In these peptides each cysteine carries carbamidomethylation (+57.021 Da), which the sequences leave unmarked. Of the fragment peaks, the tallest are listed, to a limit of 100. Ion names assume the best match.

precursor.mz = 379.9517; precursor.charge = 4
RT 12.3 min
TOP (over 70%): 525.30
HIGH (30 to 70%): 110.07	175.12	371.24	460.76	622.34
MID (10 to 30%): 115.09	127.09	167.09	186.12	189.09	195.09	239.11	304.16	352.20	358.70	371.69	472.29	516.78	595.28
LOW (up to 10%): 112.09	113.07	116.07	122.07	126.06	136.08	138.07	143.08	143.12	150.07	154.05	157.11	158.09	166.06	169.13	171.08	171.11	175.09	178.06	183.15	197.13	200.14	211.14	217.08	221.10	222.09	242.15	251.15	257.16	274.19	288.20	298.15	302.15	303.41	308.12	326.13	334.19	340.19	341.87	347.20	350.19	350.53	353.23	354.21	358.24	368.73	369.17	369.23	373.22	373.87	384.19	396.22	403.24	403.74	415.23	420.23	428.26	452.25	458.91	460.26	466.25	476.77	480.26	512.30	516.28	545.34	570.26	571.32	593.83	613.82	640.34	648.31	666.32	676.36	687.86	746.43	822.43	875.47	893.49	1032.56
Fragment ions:
175.12 y1+
304.16 y2+
570.26 y4+
420.23 y6++
476.77 y7++
525.30 y8++
350.53 y8+++
593.83 y9++
622.34 y10++
415.23 y10+++
687.86 y11++
458.91 y11+++
143.08 b2+
396.22 b8++
157.11 y1-H2O+
158.09 y1-NH3+
822.43 y6-NH3+
1032.56 y8-NH3+
516.78 y8-NH3++
613.82 y10-NH3++
115.09 a2+
326.13 internal-MGH
746.43 internal-PLLRHE
110.07 H immonium
112.09 R-NH3 immonium
Assignment: AAMGHPLLRHEER 0.99
Chemical formula: C64H105N23O18S
Monoisotopic mass: 1515.7729 Da
Precursor error: +3.2 ppm
Matched intensity: 42%
Cleavages seen: 10 of 12
From protein: Glycine--tRNA ligase alpha subunit (glyQ, A0A0S4KVG9)
Location: 283-295
Organism: Candidatus Nitrospira
Measured neutral mass: 1515.778 Da
Order taken from the database: H10-E11

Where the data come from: The sample was taken from Candidatus Nitrospira inopinata. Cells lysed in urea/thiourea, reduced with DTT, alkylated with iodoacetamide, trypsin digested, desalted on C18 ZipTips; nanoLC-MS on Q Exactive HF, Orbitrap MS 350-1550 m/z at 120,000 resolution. Digestion was done with trypsin. Note that the data were acquired on Q Exactive HF with HCD fragmentation.